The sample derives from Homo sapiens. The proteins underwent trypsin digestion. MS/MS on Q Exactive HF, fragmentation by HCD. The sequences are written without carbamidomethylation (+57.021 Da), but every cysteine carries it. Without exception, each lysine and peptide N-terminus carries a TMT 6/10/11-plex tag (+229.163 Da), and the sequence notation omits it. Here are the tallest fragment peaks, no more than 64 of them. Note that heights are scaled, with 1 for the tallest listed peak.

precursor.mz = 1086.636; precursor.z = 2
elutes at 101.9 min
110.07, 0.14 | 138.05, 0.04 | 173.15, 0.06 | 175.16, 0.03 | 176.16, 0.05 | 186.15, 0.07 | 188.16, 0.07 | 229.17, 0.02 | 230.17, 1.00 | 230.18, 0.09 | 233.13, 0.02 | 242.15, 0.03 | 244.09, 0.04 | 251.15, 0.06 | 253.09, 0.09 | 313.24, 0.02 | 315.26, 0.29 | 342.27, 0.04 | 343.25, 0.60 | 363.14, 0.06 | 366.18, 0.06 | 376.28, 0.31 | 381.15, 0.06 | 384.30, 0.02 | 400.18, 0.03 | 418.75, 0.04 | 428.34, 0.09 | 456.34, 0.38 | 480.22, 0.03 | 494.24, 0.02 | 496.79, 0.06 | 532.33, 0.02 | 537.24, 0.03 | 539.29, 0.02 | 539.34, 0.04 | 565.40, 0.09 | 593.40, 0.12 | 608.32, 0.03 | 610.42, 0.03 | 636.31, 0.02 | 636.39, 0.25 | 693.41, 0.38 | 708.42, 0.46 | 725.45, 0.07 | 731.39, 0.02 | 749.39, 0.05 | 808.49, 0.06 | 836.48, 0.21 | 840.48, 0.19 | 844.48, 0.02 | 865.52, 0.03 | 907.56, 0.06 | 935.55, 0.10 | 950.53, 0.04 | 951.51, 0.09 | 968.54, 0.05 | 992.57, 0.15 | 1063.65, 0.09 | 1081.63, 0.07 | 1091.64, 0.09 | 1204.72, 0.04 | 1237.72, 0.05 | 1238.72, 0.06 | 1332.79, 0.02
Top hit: LLHDQVGVIQFGPYK 99%
Theoretical neutral mass: 2171.2509 Da
Share of listed intensity explained: 85%
Order not shown by the fragments: none
Peak annotations: 110.07: immonium H | 230.17: tag ion | 242.15: internal-IQ | 244.09: internal-DQ | 251.15: internal-LH | 253.09: internal-HD | 315.26: a1 | 343.25: b1 | 366.18: internal-LHD | 376.28: y1 | 381.15: internal-HDQ | 400.18: internal-DQVG | 428.34: a2 | 456.34: b2 | 480.22: internal-HDQV | 494.24: internal-LHDQ | 496.79: b7^2 | 539.34: y2 | 565.40: a3 | 593.40: b3 | 636.39: y3 | 693.41: y4 | 708.42: b4 | 808.49: a5 | 836.48: b5 | 840.48: y5 | 907.56: a6 | 935.55: b6 | 951.51: y6-NH3 | 968.54: y6 | 992.57: b7 | 1063.65: a8 | 1081.63: y7 | 1091.64: b8 | 1204.72: b9 | 1237.72: y9 | 1238.72: y9 iso1 | 1332.79: b10